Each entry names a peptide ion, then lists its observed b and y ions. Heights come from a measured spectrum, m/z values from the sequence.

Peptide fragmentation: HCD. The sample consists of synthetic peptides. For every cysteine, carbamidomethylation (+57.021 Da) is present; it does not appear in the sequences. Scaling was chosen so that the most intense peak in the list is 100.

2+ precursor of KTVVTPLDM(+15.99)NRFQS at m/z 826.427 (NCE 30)
230.1499	16	b2
329.2183	18	b3
381.1768	2	y3
428.2867	20	b4
529.3344	34	b5
537.2780	3	y4
562.2637	14	y9^2
612.7875	7	y10^2
651.3209	4	y5
773.9059	7	b13^2
798.3563	17	y6
854.4982	6	b8
913.3832	7	y7
1026.4673	6	y8
1123.5200	100	y9
1224.5677	43	y10
1323.6361	18	y11
1422.7046	7	y12
1523.7522	3	y13

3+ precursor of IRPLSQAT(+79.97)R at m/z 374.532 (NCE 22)
175.1190	8	y1
214.0887	7	y3^2
240.6683	6	b4^2
270.1924	32	b2
278.1180	7	y4^2
284.1843	34	b5^2
321.6340	5	y5^2
348.2136	8	b6^2
356.1330	2	y2
367.2452	10	b3
426.7024	7	y7^2
427.1701	31	y3
480.3293	100	b4
504.7530	9	y8^2
555.2286	12	y4
567.3613	37	b5
642.2607	13	y5
695.4199	9	b6

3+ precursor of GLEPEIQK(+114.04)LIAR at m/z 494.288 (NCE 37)
171.1128	64	b2
175.1190	37	y1
246.1561	53	y2
300.1554	5	b3
357.7347	5	y5^2
359.2401	63	y3
421.7640	4	y6^2
472.3242	80	y4
478.3060	5	y7^2
526.2507	1	b5
591.3537	32	y9^2
714.4621	81	y5
842.5207	100	y6
955.6047	79	y7
1084.6473	46	y8

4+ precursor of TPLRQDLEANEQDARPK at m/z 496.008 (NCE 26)
199.1077	10	b2
234.6501	1	b4^2
236.1555	18	y4^2
244.1656	8	y2
293.6690	4	y5^2
298.6794	3	b5^2
312.1918	3	b3
356.1928	23	b6^2
357.6983	8	y6^2
400.2667	4	y3
412.7349	10	b7^2
422.2196	6	y7^2
471.3038	14	y4
477.2562	22	b8^2
479.2411	14	y8^2
512.7747	14	b9^2
514.7596	31	y9^2
557.2799	12	y14^3
569.7962	17	b10^2
579.2809	36	y10^2
586.3307	50	y5
594.9746	65	y15^3
612.3063	1	b16^3
627.3256	100	y16^3
634.3175	12	b11^2
635.8229	14	y11^2
693.3364	4	y12^2
711.3784	8	b6
714.3893	17	y6
755.8602	1	b13^2
757.3657	1	y13^2
824.4625	5	b7
843.4319	5	y7
940.4847	3	y16^2
953.5051	5	b8
957.4749	3	y8
1024.5422	4	b9